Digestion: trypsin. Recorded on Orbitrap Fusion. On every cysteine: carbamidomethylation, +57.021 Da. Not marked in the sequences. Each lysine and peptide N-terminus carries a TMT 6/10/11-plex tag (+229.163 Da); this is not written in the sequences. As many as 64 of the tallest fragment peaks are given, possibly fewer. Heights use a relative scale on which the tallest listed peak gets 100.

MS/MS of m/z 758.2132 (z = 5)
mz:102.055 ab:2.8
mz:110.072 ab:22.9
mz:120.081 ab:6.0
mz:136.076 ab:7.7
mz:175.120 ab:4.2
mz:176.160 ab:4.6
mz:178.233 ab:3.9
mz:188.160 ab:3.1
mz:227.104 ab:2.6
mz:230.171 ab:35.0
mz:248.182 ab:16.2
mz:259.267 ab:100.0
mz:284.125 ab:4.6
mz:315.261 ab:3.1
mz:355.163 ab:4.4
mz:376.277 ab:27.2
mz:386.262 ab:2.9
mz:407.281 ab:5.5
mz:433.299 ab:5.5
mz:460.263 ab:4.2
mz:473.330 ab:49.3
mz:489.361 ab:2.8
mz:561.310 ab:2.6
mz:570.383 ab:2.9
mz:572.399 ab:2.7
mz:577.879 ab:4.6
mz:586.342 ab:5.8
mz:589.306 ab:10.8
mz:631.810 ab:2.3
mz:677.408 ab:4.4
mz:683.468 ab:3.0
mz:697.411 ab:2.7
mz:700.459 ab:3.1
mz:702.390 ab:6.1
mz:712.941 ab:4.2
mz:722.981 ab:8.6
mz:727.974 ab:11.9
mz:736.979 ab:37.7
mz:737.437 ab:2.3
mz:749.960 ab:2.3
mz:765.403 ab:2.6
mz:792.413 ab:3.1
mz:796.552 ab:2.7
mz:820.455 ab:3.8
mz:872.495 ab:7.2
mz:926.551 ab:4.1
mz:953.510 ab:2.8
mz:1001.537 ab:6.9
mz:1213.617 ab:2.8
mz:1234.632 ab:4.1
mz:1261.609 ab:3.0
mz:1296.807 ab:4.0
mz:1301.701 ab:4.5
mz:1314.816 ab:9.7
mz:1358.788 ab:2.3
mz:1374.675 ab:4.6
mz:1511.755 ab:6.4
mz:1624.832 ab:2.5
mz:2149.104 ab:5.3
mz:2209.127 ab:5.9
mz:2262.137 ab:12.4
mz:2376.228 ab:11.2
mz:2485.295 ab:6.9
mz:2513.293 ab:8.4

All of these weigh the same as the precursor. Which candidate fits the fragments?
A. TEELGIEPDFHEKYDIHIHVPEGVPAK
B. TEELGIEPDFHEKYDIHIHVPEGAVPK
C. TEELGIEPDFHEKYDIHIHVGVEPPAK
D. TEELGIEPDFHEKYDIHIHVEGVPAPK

Best fit: B

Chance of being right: 99%
What each peak is:
- immonium E, 102.055
- immonium H, 110.072
- immonium F, 120.081
- immonium Y, 136.076
- whole tag, 230.171
- internal PEG, 284.125
- internal PEGA, 355.163
- y1, 376.277
- b2, 460.263
- y2, 473.330
- a3, 561.310
- y3, 572.399
- b3, 589.306
- y5, 700.459
- b4, 702.390
- internal EKYD, 765.403
- b16+++, 792.413
- b6, 872.495
- y7, 926.551
- b7, 1001.537
- b9, 1213.617
- b15, 2262.137